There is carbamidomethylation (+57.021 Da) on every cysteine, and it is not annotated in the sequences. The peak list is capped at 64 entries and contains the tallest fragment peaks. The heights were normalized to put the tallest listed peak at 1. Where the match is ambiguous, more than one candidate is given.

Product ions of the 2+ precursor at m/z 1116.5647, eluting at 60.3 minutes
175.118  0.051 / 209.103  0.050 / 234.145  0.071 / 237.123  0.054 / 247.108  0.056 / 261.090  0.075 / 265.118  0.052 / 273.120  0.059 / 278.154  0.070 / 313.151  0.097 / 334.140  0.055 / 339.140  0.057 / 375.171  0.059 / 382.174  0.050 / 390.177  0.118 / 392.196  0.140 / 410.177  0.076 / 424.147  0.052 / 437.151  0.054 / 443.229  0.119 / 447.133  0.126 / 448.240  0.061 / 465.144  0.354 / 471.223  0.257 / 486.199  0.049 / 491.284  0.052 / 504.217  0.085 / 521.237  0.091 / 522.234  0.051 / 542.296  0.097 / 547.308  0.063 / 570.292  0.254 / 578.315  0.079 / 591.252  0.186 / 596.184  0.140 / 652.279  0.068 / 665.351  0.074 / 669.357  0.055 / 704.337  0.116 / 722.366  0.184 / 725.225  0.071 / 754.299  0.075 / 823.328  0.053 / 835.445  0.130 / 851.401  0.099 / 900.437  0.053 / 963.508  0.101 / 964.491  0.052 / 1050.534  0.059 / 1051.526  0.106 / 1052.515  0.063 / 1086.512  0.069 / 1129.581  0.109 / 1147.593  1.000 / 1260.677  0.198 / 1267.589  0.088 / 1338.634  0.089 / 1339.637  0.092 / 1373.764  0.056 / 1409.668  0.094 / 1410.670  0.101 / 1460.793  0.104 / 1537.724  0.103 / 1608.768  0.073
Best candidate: EGDTGPSGASLLPSGALGSSSGLSK (90%)
PTMs: none
Formula: C92H154N26O38
Theoretical neutral mass: 2231.0917 Da
Explained intensity: 35%
Bond coverage: 12 of 24
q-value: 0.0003
Source protein: Seizure 6-like protein (SEZ6L, A0A6J2BMQ1)
Position in protein: 36-60
Residues whose order the peaks leave open: E1-A9, G15-A16, S21-L23, S24-K25
Fragment matches:
175.118  0.051 [?] / 209.103  0.050 [?] / 234.145  0.071 [y2] / 237.123  0.054 [?] / 247.108  0.056 [?] / 261.090  0.075 [?] / 265.118  0.052 [?] / 273.120  0.059 [?] / 278.154  0.070 [?] / 313.151  0.097 [internal PSGA] / 334.140  0.055 [?] / 339.140  0.057 [?] / 375.171  0.059 [?] / 382.174  0.050 [?] / 390.177  0.118 [?] / 392.196  0.140 [?] / 410.177  0.076 [?] / 424.147  0.052 [?] / 437.151  0.054 [?] / 443.229  0.119 [?] / 447.133  0.126 [?] / 448.240  0.061 [?] / 465.144  0.354 [?] / 471.223  0.257 [?] / 486.199  0.049 [?] / 491.284  0.052 [y5] / 504.217  0.085 [?] / 521.237  0.091 [?] / 522.234  0.051 [?] / 542.296  0.097 [?] / 547.308  0.063 [?] / 570.292  0.254 [?] / 578.315  0.079 [y6] / 591.252  0.186 [?] / 596.184  0.140 [?] / 652.279  0.068 [?] / 665.351  0.074 [y7] / 669.357  0.055 [?] / 704.337  0.116 [?] / 722.366  0.184 [y8] / 725.225  0.071 [?] / 754.299  0.075 [b9-H2O] / 823.328  0.053 [?] / 835.445  0.130 [y9] / 851.401  0.099 [?] / 900.437  0.053 [?] / 963.508  0.101 [y11] / 964.491  0.052 [?] / 1050.534  0.059 [y12] / 1051.526  0.106 [?] / 1052.515  0.063 [?] / 1086.512  0.069 [?] / 1129.581  0.109 [y13-H2O] / 1147.593  1.000 [y13] / 1260.677  0.198 [y14] / 1267.589  0.088 [?] / 1338.634  0.089 [?] / 1339.637  0.092 [?] / 1373.764  0.056 [y15] / 1409.668  0.094 [?] / 1410.670  0.101 [?] / 1460.793  0.104 [y16] / 1537.724  0.103 [?] / 1608.768  0.073 [?]
Looks chimeric with: YTSSGQAGAAASESLFISNHAY [z=2] - 265.118 (b2), 390.177 (y3), 504.217 (y4), 591.252 (y5), 704.337 (y6), 851.401 (y7), 964.491 (y8), 1051.526 (y9), 1267.589 (y11), 1338.634 (y12), 1409.668 (y13), 1537.724 (y15), 1608.768 (y16)

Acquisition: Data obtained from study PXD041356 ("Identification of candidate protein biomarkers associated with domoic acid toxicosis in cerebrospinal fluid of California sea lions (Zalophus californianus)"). Sample source (organism): Zalophus californianus. The proteins had been digested by trypsin. Analysis was carried out on Orbitrap Fusion Lumos.